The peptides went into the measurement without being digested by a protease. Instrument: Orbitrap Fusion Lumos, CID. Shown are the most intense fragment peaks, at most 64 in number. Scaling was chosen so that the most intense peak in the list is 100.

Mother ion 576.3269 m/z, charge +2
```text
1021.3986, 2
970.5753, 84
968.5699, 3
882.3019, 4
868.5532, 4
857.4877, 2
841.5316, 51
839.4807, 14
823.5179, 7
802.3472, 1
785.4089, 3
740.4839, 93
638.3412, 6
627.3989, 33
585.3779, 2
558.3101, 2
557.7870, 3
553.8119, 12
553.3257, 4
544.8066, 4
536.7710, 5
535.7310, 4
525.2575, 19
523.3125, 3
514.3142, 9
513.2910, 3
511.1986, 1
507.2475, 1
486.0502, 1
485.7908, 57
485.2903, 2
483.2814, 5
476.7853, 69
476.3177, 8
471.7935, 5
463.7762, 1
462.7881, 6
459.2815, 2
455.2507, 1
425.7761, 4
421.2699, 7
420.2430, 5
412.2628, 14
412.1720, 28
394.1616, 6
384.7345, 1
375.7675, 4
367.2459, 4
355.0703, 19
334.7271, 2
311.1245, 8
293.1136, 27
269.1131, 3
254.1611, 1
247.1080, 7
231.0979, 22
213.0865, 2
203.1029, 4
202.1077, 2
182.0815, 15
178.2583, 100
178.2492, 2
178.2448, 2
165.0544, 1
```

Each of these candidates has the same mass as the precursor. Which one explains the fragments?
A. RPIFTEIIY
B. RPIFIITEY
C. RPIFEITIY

The answer is B. Matched b and y ions by option: 9 for A, 15 for B and 9 for C.

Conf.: high
Interpreted peaks:
182.0815,y1
203.1029,internal TE-CO
213.0865,internal TE-H2O
231.0979,internal TE
254.1611,b2
293.1136,y2-H2O
311.1245,y2
367.2459,b3
394.1616,y3-H2O
412.1720,y3
412.2628,b7-H2O(2+)
421.2699,b7(2+)
476.7853,b8-H2O(2+)
485.7908,b8(2+)
507.2475,y4-H2O
514.3142,b4
525.2575,y4
627.3989,b5
638.3412,y5
740.4839,b6
785.4089,y6
823.5179,b7-H2O
841.5316,b7
970.5753,b8